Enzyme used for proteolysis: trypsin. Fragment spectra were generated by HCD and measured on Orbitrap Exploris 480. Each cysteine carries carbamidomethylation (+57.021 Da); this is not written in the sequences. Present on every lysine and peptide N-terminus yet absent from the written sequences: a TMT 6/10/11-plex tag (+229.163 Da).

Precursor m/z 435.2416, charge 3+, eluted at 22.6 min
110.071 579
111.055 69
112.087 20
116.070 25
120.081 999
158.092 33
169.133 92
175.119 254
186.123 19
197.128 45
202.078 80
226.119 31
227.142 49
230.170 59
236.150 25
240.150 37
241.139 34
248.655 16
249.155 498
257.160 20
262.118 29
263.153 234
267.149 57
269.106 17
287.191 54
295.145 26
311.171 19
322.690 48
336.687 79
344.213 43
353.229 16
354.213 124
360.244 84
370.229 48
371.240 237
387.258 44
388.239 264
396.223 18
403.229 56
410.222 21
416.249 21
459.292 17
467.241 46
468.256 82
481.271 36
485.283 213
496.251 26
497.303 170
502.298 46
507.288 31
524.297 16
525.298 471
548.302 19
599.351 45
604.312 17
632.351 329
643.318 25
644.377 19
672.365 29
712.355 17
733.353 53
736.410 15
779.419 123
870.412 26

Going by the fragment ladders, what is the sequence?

Taking the precursor at m/z 435.2416 with its charge of 3+, we get a neutral mass of 1302.703 Da.

Take water plus a proton (19.018) as the start and read the y series from the C-terminus:
y1 175.119: +156.101 = R
y3 371.240: +196.121 = perhaps P + V (order unknown)
y4 485.283: +114.043 = N
y5 632.351: +147.068 = F
y6 779.419: +147.068 = F
Mass difference, last y ion to MH+: 524.29 = an open gap

b-ion ladder, read starting at the N-terminus, from a single proton (1.007):
b1 287.191: +286.184 = G with the terminal +229.16
b2 388.239: +101.048 = T
b3 525.298: +137.059 = H
b4 672.365: +147.067 = F

Reading, N- to C-terminus: GTHFFN[196.121 Da]R (unresolved stretches are given as masses).

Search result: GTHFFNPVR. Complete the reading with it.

- PV: calculated 196.121, observed 196.121
Peptide mass: 1302.704 Da (calculated).

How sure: 0.99
Explained peaks: 175.119 y1 +R; 371.240 y3 +PV; 186.123 y3^2; 485.283 y4 +N; 632.351 y5 +F; 779.419 y6 +F; 287.191 b1 +G; 388.239 b2 +T; 525.298 b3 +H; 263.153 b3^2; 672.365 b4 +F; 336.687 b4^2; 410.222 b5^2 +F; 467.241 b6^2 +N; 158.092 y1-17; 257.160 y2-17; 353.229 y3-18; 354.213 y3-17; 468.256 y4-17; 370.229 b2-18; 507.288 b3-18; 360.244 a2; 497.303 a3; 169.133 internal PV-28; 197.128 internal PV; 262.118 internal FN; 267.149 internal FF-28; 295.145 internal FF; 311.171 internal NPV; 110.071 immonium H; 112.087 immonium R-17; 120.081 immonium F; 230.170 whole tag